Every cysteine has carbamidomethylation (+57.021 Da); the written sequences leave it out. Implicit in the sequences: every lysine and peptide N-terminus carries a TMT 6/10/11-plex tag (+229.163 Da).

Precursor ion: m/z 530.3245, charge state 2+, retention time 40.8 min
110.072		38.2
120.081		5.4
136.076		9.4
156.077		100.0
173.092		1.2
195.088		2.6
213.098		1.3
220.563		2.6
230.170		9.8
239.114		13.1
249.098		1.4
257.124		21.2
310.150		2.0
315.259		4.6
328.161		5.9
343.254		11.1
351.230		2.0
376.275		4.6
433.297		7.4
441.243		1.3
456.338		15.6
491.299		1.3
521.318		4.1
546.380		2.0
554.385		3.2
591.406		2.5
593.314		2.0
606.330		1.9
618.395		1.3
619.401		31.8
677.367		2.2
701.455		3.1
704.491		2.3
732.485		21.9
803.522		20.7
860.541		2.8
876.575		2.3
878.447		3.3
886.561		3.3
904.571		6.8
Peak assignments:
156.077,y1
257.124,y2
328.161,y3
441.243,y4
343.254,b1
456.338,b2
619.401,b3
732.485,b4
803.522,b5
904.571,b6
239.114,y2-H2O
310.150,y3-H2O
886.561,b6-H2O
315.259,a1
591.406,a3
704.491,a4
876.575,a6
521.318,p-H2O(2+)
173.092,int(AT)
110.072,imm H
136.076,imm Y
230.170,intact tag
Top candidate: ILYIATH 99%
PTMs: only the fixed ones | Chemical formula: C48[13C]4H83N10[15N]O12 | Calculated mass: 1058.6327 Da | Bonds covered: 6 of 6 | Protein: Multidrug transporter (DQK91_16395, A0A6P1ZCX5) | Protein positions: 8-14 | Protein's organism: Oceanidesulfovibrio marinus

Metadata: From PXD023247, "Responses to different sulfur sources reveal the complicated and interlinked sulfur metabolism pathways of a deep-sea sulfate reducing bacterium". The sample derives from Oceanidesulfovibrio marinus. Conditions of this sample: run type: fraction series; strain: CS1; material: cells. Cleaved with trypsin. Instrument and fragmentation method: Q Exactive Plus, HCD.